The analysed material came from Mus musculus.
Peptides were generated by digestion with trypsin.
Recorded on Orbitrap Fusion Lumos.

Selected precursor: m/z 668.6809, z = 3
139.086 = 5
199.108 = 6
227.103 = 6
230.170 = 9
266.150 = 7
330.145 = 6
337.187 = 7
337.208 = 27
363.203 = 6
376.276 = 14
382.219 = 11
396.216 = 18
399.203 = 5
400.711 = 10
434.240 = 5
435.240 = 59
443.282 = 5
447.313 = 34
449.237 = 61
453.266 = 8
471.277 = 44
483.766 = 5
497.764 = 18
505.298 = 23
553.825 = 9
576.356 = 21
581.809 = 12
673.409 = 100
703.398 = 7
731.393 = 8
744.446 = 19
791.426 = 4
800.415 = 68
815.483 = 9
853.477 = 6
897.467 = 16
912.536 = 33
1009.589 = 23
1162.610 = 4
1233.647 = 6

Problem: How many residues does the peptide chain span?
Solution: It has 15 residues.

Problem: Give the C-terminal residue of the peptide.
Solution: Lysine [K].

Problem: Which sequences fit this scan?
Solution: (+229.16)-GPSPYS(+79.97)PPPAAPEAK(+229.16) - near certain

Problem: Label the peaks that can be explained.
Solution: {"y_1": 376.276, "y_2": 447.313, "y_3": 576.356, "y_4": 673.409, "y_4++": 337.208, "y_5": 744.446, "y_6": 815.483, "y_7": 912.536, "y_8": 1009.589, "y_8++": 505.298, "y_9++": 553.825, "b_3": 471.277, "b_5": 731.393, "b_3-H2O": 453.266, "b_6-H3PO4": 800.415, "b_7-H3PO4": 897.467, "b_10-H3PO4": 1162.610, "b_11-H3PO4": 1233.647, "a_3": 443.282, "a_5": 703.398, "internal PE-CO": 199.108, "internal PE": 227.103, "internal PPA": 266.150, "internal PPAA": 337.187, "internal PPPA": 363.203, "internal PPPAA": 434.240, "cleaved tag": 230.170}

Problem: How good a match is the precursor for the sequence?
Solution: The theoretical m/z is 668.6796, which gives an error of +1.9 ppm.

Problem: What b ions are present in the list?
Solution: b3 and b5.

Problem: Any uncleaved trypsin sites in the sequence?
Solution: No site was missed.

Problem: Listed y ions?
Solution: y1, y2, y3, y4, y5, y6, y7, y8 and y9.